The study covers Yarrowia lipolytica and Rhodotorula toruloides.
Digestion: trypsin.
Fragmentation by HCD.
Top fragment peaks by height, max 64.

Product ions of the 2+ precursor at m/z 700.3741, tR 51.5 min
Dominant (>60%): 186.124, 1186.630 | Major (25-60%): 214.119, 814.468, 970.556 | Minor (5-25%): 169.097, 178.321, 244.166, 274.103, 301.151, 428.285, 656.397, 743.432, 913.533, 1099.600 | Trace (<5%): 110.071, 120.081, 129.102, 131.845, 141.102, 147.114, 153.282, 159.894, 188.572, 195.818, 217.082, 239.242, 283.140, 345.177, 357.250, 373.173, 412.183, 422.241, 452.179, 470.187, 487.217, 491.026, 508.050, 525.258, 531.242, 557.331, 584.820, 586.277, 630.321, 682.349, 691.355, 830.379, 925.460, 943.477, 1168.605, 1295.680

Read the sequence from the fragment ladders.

Precursor m/z = 700.3741, charge = 2+, neutral mass = 1398.734 Da.

y ions in order from the C-terminus, measured from water plus a proton (19.018):
y1 147.114: +128.096 = K
y2 244.166: +97.052 = P
y3 357.250: +113.084 = L/I
y4 428.285: +71.035 = A
y5 557.331: +129.046 = E
y6 656.397: +99.066 = V
y7 743.432: +87.035 = S
y8 814.468: +71.036 = A
y9 913.533: +99.065 = V
y10 970.556: +57.023 = G
y11 1099.600: +129.044 = E
y12 1186.630: +87.030 = S
What remains between the final y ion and the whole peptide (MH+)? 213.11 = a gap that may be G + R, or N + V (this step gives no order)

b-ion ladder, read starting at the N-terminus, from a single proton (1.007):
b2 214.119: +213.112 = a gap that may be G + R, or N + V (this step gives no order)
b3 301.151: +87.032 = S
b 487.217: +186.066 = a gap that may be W, or A + D, or E + G (this step gives no order)
b 586.277: +99.060 = V

What the steps support is [213.112]SEGVASVEALPK; they leave the rest open. L = Leu or Ile.

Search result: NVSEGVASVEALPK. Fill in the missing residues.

- NV: calculated 213.111, observed 213.112
Calculated mass 1398.735 Da; observed 1398.734 Da.

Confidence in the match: 99%
Matched peaks: y1 = 147.114; y2 = 244.166; y3 = 357.250; y4 = 428.285; y5 = 557.331; y6 = 656.397; y7 = 743.432; y8 = 814.468; y9 = 913.533; y10 = 970.556; y11 = 1099.600; y12 = 1186.630; b2 = 214.119; b3 = 301.151; b5 = 487.217; b6 = 586.277; y1-H2O = 129.102; y12-H2O++ = 584.820; b3-H2O = 283.140; b4-H2O = 412.183; b5-NH3 = 470.187; a2 = 186.124; internal SE = 217.082; internal SEG = 274.103; internal VSEG = 373.173